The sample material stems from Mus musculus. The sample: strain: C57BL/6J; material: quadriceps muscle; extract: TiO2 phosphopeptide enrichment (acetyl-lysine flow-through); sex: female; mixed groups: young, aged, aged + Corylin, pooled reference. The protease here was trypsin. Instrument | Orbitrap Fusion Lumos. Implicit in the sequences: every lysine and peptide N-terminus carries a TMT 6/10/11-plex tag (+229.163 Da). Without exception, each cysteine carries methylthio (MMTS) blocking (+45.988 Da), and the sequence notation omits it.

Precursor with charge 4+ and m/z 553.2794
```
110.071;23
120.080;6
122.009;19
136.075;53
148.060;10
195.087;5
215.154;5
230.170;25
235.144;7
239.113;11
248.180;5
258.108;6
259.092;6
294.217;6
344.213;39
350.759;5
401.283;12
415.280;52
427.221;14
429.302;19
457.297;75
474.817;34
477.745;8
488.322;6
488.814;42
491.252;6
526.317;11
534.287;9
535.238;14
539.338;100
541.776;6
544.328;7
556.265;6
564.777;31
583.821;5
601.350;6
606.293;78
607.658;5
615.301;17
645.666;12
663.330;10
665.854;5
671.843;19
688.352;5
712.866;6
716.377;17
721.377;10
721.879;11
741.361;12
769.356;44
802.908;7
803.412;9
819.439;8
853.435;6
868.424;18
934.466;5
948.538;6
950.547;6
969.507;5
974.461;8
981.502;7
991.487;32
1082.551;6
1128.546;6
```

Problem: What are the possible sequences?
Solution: NICYVITHGDAKDQE, probability 99%

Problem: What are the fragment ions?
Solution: 148.060 (y1), 819.439 (y5), 934.466 (y6), 991.487 (y7), 1128.546 (y8), 564.777 (y8(2+)), 615.301 (y9(2+)), 671.843 (y10(2+)), 721.377 (y11(2+)), 802.908 (y12(2+)), 344.213 (b1), 457.297 (b2), 606.293 (b3), 769.356 (b4), 868.424 (b5), 981.502 (b6), 1082.551 (b7), 645.666 (b13(3+)), 688.352 (b14(3+)), 258.108 (y2-H2O), 259.092 (y2-NH3), 974.461 (y7-NH3), 556.265 (y8-NH3(2+)), 663.330 (y10-NH3(2+)), 712.866 (y11-NH3(2+)), 429.302 (a2), 741.361 (a4), 195.087 (int HG), 239.113 (int TH), 544.328 (int DAK), 601.350 (int KDQ), 110.071 (imm H), 136.075 (imm Y), 230.170 (whole tag), 721.879 (y11(2+) iso1), 803.412 (y12(2+) iso1)

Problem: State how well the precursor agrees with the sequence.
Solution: The calculated m/z comes out at 553.2801, for an error of -1.3 ppm.

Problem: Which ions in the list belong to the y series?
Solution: y1, y5, y6, y7, y8, y9, y10, y11 and y12.

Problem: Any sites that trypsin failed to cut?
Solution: missed=1; after K12.